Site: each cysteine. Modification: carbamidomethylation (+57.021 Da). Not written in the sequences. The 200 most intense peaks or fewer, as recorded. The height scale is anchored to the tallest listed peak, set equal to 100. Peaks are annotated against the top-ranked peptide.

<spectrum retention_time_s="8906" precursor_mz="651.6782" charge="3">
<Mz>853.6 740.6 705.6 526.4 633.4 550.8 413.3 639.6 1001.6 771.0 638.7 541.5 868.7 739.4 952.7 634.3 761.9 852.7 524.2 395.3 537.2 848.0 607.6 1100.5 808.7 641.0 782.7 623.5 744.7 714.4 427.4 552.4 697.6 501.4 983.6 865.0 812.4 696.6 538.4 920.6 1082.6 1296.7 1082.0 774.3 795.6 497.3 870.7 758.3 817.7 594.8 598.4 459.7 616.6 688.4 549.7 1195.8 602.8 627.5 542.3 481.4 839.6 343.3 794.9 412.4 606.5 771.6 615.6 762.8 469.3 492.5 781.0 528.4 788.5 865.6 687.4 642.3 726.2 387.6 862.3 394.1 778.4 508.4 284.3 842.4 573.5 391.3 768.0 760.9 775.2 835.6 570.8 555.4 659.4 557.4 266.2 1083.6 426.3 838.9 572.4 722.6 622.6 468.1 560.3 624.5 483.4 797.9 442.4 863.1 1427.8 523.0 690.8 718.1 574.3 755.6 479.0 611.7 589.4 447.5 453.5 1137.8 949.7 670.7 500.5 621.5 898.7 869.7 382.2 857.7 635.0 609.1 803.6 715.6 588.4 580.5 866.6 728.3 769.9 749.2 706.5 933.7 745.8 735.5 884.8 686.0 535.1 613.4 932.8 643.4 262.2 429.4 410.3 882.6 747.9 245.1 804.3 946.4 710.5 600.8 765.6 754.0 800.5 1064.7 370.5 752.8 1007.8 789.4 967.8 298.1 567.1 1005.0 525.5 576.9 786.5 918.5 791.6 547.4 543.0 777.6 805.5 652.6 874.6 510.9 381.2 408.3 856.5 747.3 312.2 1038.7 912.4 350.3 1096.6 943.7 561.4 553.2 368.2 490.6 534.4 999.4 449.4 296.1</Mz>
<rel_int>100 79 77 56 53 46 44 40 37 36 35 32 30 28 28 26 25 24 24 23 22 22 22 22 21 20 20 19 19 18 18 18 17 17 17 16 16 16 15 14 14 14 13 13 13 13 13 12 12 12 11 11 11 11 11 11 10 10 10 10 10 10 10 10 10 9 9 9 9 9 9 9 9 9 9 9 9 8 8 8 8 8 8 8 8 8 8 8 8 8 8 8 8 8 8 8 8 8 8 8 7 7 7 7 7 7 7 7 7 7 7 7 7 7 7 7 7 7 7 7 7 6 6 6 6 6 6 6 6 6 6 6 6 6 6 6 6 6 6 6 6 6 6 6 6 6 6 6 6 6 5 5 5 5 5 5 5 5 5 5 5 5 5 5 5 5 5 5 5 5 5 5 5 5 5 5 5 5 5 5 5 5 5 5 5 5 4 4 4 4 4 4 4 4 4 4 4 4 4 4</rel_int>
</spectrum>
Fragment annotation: 284.3: y_2 +EK(+8.01) | 413.3: y_3 +E | 526.4: y_4 +L | 639.6: y_5 +L | 740.6: y_6 +T | 853.6: y_7 +I | 427.4: y_7 2+ | 952.7: y_8 +V | 541.5: y_9 2+ +E | 1195.8: y_10 +N | 697.6: y_12 2+ +VV | 560.3: b_5 | 659.4: b_6 +V | 1001.6: b_9 +VNE | 501.4: b_9 2+ | 1100.5: b_10 +V | 550.8: b_10 2+ | 607.6: b_11 2+ +I | 1427.8: b_13 +TL | 714.4: b_13 2+ | 771.0: b_14 2+ +L | 395.3: y_3-H2O | 508.4: y_4-H2O | 621.5: y_5-H2O | 722.6: y_6-H2O | 312.2: b_3-H2O | 983.6: b_9-H2O | 492.5: b_9-H2O 2+ | 1082.6: b_10-H2O | 1296.7: b_12-H2O | 705.6: b_13-H2O 2+ | 598.4: y_10 2+ or b_11-H2O 2+
Candidate peptides:
#1 EEATEVVNEVITLLEEK(+8.01) (confident)
Modified residues: a heavy SILAC label on K17; Share of listed intensity explained: 36%; Bond coverage: 11 of 16; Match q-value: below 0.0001; Source protein: Pur operon repressor (purR, A0A0H3KB19); Protein positions: 78-94; Organism: Staphylococcus aureus; Observed mass: 1952.013 Da; Residues whose order the peaks leave open: E1-E5, E16-K17

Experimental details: organism=Staphylococcus aureus subsp. aureus str. Newman. The proteins underwent trypsin digestion. Frag. method: CID. Fragments were measured at unit resolution, so match them within 0.5 m/z.